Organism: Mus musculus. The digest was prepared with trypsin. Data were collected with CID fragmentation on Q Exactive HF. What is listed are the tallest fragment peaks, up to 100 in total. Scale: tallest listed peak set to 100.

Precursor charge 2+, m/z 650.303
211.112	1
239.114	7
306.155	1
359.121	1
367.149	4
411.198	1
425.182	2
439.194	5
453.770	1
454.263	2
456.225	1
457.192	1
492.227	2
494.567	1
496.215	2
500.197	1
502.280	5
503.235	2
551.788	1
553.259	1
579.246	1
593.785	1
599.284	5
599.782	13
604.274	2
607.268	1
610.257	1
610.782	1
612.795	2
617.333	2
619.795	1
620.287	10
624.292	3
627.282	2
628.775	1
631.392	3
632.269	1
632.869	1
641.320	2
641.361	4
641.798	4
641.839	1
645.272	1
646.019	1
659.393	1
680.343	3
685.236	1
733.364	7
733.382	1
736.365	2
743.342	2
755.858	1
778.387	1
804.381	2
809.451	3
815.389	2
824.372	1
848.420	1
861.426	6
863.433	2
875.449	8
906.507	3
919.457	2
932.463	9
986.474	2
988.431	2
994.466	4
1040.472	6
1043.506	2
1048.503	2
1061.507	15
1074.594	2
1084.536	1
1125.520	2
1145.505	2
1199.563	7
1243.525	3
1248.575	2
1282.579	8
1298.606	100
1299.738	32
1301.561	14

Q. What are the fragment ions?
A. [(306.16, "y2 +MR"), (492.23, "y3 +E(cam)"), (620.29, "y4 +Q"), (733.36, "y5 +I"), (861.43, "y6 +Q"), (932.46, "y7 +A"), (1061.51, "y8 +E"), (599.78, "y9²⁺ +H"), (239.11, "b2 +TH"), (439.19, "b4 +EA"), (680.34, "b6 +QI"), (994.47, "b8 +QE(cam)"), (1125.52, "b9 +M"), (1043.51, "y8-H2O"), (411.20, "a4"), (641.80, "p-NH3²⁺")]

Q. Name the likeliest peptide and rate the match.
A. THEAQIQE(cam)MR
Confidence: 85%

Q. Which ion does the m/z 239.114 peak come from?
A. The ion b2 accounts for m/z 239.114: the first 2 residues (TH), charge 1+.

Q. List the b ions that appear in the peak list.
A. b2, b4, b6, b8 and b9.

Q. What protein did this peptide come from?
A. Myosin-9 (Myh9, Q8VDD5), residues 1182 to 1191.

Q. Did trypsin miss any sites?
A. None present.